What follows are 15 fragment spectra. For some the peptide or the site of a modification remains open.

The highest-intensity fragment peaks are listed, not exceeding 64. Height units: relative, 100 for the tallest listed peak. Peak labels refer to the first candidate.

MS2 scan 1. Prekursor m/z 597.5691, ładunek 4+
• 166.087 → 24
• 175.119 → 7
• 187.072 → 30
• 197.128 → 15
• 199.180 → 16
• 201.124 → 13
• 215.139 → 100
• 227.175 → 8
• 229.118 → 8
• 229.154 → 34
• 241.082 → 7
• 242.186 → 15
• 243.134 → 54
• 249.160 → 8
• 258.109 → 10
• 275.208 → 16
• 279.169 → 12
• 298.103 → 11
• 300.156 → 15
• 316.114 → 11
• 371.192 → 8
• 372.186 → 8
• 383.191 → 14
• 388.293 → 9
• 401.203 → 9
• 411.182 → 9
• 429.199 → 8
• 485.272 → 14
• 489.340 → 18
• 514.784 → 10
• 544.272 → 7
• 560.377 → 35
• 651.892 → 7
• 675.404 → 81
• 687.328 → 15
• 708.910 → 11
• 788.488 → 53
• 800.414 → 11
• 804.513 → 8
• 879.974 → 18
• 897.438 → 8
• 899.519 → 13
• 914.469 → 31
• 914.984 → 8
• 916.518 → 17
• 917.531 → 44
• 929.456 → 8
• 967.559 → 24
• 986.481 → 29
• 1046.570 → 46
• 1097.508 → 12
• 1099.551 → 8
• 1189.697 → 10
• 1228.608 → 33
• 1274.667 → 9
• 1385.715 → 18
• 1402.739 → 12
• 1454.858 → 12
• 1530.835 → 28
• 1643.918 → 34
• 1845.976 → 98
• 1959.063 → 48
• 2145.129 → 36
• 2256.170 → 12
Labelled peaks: y2 275.21, y3 388.29, y4 489.34, y5 560.38, y6 675.40, y7 788.49, y8 917.53, y9 1046.57, y12 1402.74, y13 1530.84, y14 1643.92, y15++ 879.97, y16 1845.98, y17 1959.06, y19 2145.13, b2 243.13, b3 300.16, b4 429.20, b11 1228.61, y8-H2O 899.52, y9-H2O++ 514.78, y12-NH3 1385.72, y16-NH3++ 914.98, y20-H2O 2256.17, a2 215.14, a4 401.20, internal-EG 187.07, internal-IS 201.12, internal-DL 229.12, internal-LK 242.19, internal-EGE-H2O 298.10, internal-EGE 316.11, internal-KQD 372.19, internal-DLKQ 485.27
Hits:
  LEGEISDLKQDIEELDATLKK	99%

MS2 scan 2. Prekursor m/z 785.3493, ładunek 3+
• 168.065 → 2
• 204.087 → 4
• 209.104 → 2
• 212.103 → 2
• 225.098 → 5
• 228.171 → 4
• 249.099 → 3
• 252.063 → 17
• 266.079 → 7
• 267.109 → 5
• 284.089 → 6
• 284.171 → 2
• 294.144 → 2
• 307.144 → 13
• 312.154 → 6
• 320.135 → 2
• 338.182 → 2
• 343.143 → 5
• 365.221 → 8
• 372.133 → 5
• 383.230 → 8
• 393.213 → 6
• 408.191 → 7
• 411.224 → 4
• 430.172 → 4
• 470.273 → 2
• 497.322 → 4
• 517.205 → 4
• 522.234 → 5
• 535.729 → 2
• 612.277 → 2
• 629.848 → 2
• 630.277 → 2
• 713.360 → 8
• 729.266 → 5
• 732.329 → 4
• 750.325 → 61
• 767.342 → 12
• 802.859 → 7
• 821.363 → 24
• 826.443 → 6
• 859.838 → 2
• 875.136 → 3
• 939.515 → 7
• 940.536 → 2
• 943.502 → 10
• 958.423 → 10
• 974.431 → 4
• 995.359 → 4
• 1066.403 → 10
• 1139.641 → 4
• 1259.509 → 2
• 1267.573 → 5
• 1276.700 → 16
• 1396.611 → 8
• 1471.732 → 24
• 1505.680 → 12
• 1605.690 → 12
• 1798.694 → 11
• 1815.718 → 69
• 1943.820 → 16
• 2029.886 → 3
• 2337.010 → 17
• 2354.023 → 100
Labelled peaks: y2 307.14, y3 408.19, y4 522.23, y6 750.33, y7 821.36, y8 958.42, y11 1259.51, y15++ 859.84, y16 1815.72, y17 1943.82, b3 312.15, b4 411.22, b12 1267.57, b13 1396.61, b14++ 767.34, b15++ 802.86, y9-NH3++ 535.73, y16-NH3 1798.69, b3-H2O 294.14, b4-H2O 393.21, b19-H2O 2029.89, a4 383.23, p 2354.02, internal-HA 209.10, internal-PN 212.10, internal-VK 228.17, internal-EH-H2O 249.10, internal-EH 267.11, internal-PMN 343.14, internal-PNC(+57.02) 372.13
Hits:
  (-17.03)-QISVKPNC(+57.02)ANGDEHAPMNTC(+57.02)K	99%

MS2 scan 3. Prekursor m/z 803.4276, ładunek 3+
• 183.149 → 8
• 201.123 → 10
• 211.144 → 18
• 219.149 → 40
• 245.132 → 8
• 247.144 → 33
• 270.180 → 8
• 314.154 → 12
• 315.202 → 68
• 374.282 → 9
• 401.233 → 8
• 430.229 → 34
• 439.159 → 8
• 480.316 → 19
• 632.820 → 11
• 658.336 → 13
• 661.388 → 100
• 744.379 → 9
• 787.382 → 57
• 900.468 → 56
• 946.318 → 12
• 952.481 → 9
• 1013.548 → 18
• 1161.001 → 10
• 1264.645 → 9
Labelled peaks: y3 315.20, y4 430.23, y6 658.34, y7 787.38, y8 900.47, y9 1013.55, b2 247.14, y2-NH3 201.12, a2 219.15, internal-PI-CO 183.15, internal-PI 211.14, internal-IM 245.13
Hits:
  FVTEYTPIIMSLLLEEVDPAK	90%

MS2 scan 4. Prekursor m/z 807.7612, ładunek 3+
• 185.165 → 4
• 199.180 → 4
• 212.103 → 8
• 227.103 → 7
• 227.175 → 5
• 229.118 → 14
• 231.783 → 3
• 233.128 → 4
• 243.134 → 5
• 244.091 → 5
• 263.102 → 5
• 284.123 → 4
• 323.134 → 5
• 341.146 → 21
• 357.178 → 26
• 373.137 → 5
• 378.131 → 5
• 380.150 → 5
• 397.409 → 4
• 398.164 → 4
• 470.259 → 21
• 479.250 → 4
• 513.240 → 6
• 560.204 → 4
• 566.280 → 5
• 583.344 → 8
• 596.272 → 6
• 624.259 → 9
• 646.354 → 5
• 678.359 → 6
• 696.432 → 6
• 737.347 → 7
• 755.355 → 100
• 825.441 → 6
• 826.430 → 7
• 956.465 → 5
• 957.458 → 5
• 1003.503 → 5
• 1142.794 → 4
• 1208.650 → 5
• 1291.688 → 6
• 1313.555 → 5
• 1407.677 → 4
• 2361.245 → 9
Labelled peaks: y8 755.36, b2 229.12, b3 357.18, b4 470.26, b5 583.34, b6 696.43, b11 1208.65, y2-H2O 243.13, y8-H2O 737.35, b12-H2O 1291.69, internal-IL-CO 199.18, internal-PGG 212.10, internal-PE 227.10, internal-IL 227.18, internal-DQ 244.09, internal-EGP 284.12, internal-PGGE 341.15, internal-PGGEG 398.16
Hits:
  LDQILLNGNNITMLIPGGEGPEI	90%

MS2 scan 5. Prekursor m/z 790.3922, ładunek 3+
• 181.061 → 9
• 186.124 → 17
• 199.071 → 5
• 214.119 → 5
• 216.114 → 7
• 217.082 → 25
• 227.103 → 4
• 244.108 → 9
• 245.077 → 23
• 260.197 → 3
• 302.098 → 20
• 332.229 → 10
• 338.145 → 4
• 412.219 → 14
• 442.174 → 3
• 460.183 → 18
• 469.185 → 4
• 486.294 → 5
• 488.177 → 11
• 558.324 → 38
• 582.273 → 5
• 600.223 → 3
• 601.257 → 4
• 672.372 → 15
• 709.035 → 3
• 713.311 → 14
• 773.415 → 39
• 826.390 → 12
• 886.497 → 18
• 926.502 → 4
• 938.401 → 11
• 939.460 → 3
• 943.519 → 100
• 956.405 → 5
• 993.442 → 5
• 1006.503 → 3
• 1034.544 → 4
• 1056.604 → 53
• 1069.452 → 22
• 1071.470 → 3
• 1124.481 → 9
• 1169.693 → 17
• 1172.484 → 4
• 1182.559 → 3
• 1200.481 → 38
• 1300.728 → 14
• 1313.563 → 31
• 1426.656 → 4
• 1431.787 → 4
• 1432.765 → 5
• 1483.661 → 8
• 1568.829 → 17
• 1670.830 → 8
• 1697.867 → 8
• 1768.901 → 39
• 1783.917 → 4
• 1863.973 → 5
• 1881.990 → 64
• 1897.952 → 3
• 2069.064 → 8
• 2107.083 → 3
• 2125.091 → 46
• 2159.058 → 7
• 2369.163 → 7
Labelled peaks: y3 332.23, y5 558.32, y6 672.37, y7 773.42, y8 886.50, y9 943.52, y10 1056.60, y11 1169.69, y12 1300.73, y14 1568.83, y15 1697.87, y16 1768.90, y17 1881.99, y18++ 1034.54, y19 2125.09, y19+++ 709.04, b2 245.08, b3 302.10, b4 488.18, b5 601.26, b8 938.40, b10 1200.48, b11 1313.56, b12 1426.66, b13 1483.66, y9-NH3 926.50, y17-H2O 1863.97, y19-H2O 2107.08, a2 217.08, a4 460.18, a10 1172.48, p 2369.16, internal-GK 186.12, internal-GW-CO 216.11, internal-PE 227.10, internal-GW 244.11, internal-AEH 338.15, internal-PEGK 412.22, internal-AEHM 469.19
Hits:
  DEGWLAEHMMILGLTNPEGKK	99%

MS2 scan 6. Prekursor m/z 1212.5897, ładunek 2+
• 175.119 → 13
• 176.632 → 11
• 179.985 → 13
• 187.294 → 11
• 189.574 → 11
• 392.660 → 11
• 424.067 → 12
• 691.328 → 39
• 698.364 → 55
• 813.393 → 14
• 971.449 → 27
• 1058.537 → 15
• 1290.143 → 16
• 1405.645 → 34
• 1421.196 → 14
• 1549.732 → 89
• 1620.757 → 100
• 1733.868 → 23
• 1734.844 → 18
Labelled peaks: y1 175.12, y5 698.36, y6 813.39, y8 971.45, y14 1549.73, y15 1620.76, y16 1733.87, b6 691.33
Hits:
  ALYDEVIAGSGYTISADFYNVR	90%

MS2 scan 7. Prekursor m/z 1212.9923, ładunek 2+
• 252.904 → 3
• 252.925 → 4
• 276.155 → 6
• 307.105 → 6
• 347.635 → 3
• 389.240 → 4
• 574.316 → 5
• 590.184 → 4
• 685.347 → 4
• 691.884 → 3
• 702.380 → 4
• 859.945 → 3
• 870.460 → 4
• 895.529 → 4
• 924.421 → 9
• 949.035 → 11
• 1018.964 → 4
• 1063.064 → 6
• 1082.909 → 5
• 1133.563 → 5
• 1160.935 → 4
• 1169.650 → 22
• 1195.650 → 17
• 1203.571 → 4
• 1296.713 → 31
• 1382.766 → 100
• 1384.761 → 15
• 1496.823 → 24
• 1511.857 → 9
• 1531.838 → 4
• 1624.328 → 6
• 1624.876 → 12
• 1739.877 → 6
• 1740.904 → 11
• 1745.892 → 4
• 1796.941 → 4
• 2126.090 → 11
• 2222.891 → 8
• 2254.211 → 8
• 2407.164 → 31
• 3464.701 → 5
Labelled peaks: no ion series assigned
Hits: unknown

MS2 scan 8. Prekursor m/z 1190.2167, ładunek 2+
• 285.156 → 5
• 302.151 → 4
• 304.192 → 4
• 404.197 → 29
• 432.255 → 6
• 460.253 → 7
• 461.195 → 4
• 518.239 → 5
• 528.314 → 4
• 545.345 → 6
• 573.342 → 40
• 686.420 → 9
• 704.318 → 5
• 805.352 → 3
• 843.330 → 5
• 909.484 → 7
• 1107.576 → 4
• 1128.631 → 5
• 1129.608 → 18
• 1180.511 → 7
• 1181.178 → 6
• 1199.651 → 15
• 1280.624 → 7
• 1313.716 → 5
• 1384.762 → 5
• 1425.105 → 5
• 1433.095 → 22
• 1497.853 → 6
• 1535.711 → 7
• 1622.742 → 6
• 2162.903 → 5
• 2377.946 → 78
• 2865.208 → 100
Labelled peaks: b11 1384.76, b12 1497.85
Hits:
  GERRLLENYRPILILPVISK	45%

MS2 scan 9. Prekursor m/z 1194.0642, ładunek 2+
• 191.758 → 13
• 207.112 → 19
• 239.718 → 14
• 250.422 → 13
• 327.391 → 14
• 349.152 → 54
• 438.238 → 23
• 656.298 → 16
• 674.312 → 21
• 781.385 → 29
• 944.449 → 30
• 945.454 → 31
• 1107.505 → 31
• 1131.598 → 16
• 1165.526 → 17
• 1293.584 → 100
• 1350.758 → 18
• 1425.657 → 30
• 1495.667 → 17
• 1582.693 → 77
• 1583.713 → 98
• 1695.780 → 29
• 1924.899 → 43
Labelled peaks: no ion series assigned
Hits: unidentified

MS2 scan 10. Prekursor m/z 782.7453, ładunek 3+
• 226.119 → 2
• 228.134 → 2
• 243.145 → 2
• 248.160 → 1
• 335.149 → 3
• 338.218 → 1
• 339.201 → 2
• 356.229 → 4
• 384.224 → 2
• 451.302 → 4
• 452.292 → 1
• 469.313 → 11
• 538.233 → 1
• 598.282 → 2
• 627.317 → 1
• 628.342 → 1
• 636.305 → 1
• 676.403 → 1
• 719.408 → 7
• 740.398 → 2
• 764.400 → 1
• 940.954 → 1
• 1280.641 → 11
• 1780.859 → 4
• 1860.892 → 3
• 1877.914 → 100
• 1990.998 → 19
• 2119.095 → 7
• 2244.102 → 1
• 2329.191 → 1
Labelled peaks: no ion series assigned
Hits: unassigned

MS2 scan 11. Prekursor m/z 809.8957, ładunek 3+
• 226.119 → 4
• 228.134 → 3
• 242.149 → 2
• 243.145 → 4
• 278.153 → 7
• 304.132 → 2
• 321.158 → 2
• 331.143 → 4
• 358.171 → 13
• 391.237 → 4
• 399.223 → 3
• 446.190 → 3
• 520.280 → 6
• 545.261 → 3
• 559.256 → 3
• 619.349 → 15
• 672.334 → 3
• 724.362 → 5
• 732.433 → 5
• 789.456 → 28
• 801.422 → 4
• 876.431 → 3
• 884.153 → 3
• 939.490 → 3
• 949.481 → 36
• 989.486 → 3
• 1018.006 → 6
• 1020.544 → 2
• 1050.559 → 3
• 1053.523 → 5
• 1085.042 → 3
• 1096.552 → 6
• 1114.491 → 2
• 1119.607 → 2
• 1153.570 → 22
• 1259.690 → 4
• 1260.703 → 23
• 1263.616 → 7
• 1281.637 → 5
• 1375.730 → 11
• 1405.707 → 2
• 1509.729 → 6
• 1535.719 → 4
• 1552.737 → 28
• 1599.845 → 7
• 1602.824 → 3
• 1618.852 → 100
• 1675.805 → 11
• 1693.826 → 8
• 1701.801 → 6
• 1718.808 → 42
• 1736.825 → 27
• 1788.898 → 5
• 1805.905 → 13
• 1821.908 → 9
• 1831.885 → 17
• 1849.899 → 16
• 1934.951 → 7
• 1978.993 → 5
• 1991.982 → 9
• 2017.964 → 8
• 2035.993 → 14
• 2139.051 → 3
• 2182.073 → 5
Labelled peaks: no ion series assigned
Hits: no confident match

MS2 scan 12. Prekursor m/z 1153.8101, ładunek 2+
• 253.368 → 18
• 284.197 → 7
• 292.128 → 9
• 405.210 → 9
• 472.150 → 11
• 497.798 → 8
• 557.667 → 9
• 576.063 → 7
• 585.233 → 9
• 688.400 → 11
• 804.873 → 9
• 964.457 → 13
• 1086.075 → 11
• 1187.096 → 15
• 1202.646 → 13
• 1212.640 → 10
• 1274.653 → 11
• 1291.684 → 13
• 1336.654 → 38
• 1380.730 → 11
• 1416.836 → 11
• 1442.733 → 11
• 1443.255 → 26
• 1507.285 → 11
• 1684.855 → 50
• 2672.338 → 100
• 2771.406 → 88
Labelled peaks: no ion series assigned
Hits: no reliable match

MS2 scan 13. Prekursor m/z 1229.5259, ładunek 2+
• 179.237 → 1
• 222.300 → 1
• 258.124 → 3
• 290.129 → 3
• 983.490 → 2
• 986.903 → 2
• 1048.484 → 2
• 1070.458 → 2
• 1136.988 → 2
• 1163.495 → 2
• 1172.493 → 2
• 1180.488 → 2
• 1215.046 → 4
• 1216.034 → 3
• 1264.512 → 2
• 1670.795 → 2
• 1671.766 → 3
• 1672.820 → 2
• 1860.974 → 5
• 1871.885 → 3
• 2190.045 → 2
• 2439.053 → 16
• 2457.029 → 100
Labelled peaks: no ion series assigned
Hits: not identified

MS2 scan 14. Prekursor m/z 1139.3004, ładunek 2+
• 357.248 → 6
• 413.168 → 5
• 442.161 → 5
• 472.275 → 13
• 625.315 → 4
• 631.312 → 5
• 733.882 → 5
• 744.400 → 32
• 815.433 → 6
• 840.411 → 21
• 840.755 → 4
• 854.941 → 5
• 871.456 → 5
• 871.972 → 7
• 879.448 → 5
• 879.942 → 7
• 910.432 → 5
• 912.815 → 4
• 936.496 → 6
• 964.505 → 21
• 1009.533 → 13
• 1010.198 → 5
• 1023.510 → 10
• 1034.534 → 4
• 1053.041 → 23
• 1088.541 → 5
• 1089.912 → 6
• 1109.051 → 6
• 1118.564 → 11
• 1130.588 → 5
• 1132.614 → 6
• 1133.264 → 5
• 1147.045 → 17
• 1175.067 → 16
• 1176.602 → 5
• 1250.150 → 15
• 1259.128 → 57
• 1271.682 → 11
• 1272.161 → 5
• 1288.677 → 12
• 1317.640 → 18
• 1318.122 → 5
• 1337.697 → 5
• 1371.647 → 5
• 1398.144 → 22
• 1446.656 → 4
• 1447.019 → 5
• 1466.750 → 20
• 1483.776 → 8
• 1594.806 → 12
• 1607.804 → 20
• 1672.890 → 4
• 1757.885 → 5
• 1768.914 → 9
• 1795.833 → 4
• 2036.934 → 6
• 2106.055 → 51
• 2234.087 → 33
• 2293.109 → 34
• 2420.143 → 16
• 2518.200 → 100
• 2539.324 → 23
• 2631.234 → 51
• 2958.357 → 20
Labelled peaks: no ion series assigned
Hits: unassigned

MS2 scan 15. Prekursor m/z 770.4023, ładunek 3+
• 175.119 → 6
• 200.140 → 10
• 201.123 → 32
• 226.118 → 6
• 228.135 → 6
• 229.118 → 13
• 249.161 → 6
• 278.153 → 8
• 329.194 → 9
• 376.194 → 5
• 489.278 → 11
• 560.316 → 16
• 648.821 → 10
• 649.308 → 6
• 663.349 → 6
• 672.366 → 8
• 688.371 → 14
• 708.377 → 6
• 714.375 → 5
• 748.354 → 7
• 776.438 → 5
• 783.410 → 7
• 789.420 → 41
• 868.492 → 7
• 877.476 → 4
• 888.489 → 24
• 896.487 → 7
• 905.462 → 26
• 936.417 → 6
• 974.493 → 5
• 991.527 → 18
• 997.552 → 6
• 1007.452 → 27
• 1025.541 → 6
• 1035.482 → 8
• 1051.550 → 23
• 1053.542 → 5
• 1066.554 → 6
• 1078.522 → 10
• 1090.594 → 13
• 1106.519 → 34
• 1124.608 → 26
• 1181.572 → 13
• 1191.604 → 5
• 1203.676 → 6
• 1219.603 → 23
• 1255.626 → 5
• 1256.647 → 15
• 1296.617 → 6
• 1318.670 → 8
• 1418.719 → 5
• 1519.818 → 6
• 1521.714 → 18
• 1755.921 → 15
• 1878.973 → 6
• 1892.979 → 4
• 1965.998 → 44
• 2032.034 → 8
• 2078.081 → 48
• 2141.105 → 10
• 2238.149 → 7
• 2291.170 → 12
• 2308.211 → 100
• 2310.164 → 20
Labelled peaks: no ion series assigned
Hits: unidentified

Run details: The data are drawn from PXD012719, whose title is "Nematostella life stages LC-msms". The analysed material came from Nematostella vectensis. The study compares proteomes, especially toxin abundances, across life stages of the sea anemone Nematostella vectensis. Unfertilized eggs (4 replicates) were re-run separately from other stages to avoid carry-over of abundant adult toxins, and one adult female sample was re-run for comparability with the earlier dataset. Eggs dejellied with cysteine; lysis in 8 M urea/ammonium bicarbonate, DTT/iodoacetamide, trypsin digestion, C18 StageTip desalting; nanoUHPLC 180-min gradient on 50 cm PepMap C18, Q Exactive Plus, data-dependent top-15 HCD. Digestion enzyme: trypsin. Fragment peaks have been charge-reduced to 1+ wherever their charge could be determined.